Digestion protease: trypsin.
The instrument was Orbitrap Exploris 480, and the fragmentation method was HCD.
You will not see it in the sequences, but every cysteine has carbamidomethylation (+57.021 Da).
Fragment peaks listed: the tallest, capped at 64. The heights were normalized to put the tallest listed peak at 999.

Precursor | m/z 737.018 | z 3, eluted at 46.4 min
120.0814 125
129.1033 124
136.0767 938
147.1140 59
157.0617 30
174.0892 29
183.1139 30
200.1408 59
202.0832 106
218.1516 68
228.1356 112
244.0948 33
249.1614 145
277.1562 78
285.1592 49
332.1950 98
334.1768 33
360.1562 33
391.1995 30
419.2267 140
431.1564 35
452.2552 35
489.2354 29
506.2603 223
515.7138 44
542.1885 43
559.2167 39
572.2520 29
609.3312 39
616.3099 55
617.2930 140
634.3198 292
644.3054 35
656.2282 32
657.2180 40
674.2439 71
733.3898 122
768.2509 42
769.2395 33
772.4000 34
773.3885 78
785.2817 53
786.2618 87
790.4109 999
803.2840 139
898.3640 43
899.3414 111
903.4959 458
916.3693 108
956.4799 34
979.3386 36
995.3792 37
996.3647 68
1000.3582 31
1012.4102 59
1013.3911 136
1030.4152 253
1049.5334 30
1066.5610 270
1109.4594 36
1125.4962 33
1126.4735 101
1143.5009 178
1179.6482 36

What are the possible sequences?
* NSNDQDELNIYLGVQSSNAK	99%

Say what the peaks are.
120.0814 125 ?
129.1033 124 y1-H2O
136.0767 938 imm. Y
147.1140 59 y1
157.0617 30 ?
174.0892 29 a2
183.1139 30 ?
200.1408 59 y2-H2O
202.0832 106 b2
218.1516 68 y2
228.1356 112 int LN
244.0948 33 int DQ
249.1614 145 int IY-CO
277.1562 78 int IY
285.1592 49 int GVQ
332.1950 98 y3
334.1768 33 int YLG
360.1562 33 int SSNA
391.1995 30 int NIY
419.2267 140 y4
431.1564 35 b4
452.2552 35 y9 2+
489.2354 29 y5-NH3
506.2603 223 y5
515.7138 44 ?
542.1885 43 b5-NH3
559.2167 39 b5
572.2520 29 ?
609.3312 39 ?
616.3099 55 y6-H2O
617.2930 140 y6-NH3
634.3198 292 y6
644.3054 35 ?
656.2282 32 b6-H2O
657.2180 40 b6-NH3
674.2439 71 b6
733.3898 122 y7
768.2509 42 ?
769.2395 33 ?
772.4000 34 y8-H2O
773.3885 78 y8-NH3
785.2817 53 b7-H2O
786.2618 87 b7-NH3
790.4109 999 y8
803.2840 139 b7
898.3640 43 b8-H2O
899.3414 111 b8-NH3
903.4959 458 y9
916.3693 108 b8
956.4799 34 ?
979.3386 36 ?
995.3792 37 ?
996.3647 68 ?
1000.3582 31 ?
1012.4102 59 b9-H2O
1013.3911 136 b9-NH3
1030.4152 253 b9
1049.5334 30 y10-NH3
1066.5610 270 y10
1109.4594 36 ?
1125.4962 33 b10-H2O
1126.4735 101 b10-NH3
1143.5009 178 b10
1179.6482 36 y11

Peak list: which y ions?
y1, y2, y3, y4, y5, y6, y7, y8, y9, y10 and y11.

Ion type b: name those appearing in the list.
b2, b4, b5, b6, b7, b8, b9 and b10.